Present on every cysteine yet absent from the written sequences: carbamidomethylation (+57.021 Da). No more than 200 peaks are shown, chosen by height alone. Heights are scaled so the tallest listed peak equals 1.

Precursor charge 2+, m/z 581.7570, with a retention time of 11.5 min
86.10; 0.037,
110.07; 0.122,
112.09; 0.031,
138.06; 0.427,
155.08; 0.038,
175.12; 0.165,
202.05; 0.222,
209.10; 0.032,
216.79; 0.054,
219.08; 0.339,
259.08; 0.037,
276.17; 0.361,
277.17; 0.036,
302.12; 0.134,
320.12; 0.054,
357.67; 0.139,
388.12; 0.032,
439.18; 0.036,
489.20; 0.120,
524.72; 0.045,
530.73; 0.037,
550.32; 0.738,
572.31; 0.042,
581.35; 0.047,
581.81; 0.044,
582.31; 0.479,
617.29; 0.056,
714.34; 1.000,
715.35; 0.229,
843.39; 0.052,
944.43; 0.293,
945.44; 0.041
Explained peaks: 714.34 (y6), 276.17 (y2), 219.08 (b2), 944.43 (y8), 715.35 (y6 isotope), 175.12 (y1), 357.67 (y6²⁺), 302.12 (b3-H2O), 617.29 (y5), 320.12 (b3), 843.39 (y7), 945.44 (y8 isotope), 155.08 (b2-CH4SO), 439.18 (int(PPED)), 277.17 (y2 isotope), 112.09 (imm. R-NH3)
Candidate: AM[Oxidation]TEPPEDTR 99%
Modifications: oxidation on M2
Elemental formula: C46H75N13O20S
Calculated monoisotopic mass: 1161.4972 Da
Precursor error: +1.9 ppm
Backbone bonds with an ion: 6 of 9
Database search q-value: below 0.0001
Species: Frankia alni
Residues whose order the peaks leave open: A1-M2, P6-D8

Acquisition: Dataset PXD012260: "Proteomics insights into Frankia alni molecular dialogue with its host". Material from Frankia alni ACN14a was analysed. The sample: strain: ACN14a. The enzyme used for digestion was trypsin. Instrument of acquisition: Q Exactive.